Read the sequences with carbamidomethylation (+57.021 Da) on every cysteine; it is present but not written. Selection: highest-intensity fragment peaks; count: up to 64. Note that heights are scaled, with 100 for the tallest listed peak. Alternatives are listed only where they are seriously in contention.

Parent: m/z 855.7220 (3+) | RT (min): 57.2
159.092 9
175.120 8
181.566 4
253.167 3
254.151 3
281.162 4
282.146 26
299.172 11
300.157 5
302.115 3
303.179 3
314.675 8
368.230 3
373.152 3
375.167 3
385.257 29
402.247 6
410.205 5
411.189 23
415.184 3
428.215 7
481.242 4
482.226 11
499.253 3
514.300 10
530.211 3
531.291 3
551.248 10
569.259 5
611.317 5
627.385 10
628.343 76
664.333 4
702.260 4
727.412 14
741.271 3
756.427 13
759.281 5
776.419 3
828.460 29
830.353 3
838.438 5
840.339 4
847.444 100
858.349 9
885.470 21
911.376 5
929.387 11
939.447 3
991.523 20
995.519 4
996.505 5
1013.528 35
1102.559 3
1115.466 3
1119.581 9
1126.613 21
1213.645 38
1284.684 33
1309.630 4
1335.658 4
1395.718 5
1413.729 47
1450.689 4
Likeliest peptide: K[+42.0106]EDDGDGVAWDSEQYTVPEVQR
Confidence: highly likely
Mass error: +5.4 ppm | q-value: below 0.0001 | Protein match: 3-isopropylmalate dehydrogenase (LEU2, P04173) | Protein's organism: Saccharomyces cerevisiae | Neutral mass: 2564.144 Da
Ion assignments: y_1 at 175.120, y_2 at 303.179, y_3 at 402.247, y_4 at 531.291, y_5 at 628.343, y_5++ at 314.675, y_6 at 727.412, y_7 at 828.460, y_8 at 991.523, y_9 at 1119.581, y_11 at 1335.658, y_12 at 1450.689, b_2 at 300.157, b_3 at 415.184, b_4 at 530.211, b_6 at 702.260, b_7 at 759.281, b_8 at 858.349, b_9 at 929.387, b_10 at 1115.466, y_5-NH3 at 611.317, y_9-NH3 at 1102.559, b_2-H2O at 282.146, b_7-H2O at 741.271, b_8-H2O at 840.339, b_9-H2O at 911.376, a_8 at 830.353, AWD internal at 373.152, immonium W at 159.092

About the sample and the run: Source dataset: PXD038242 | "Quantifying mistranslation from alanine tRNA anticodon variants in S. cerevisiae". Material from Saccharomyces cerevisiae was analysed. Sample details: material: cells; medium: medium lacking leucine and uracil. Protease: trypsin. Instrument and fragmentation method: Orbitrap Eclipse, HCD.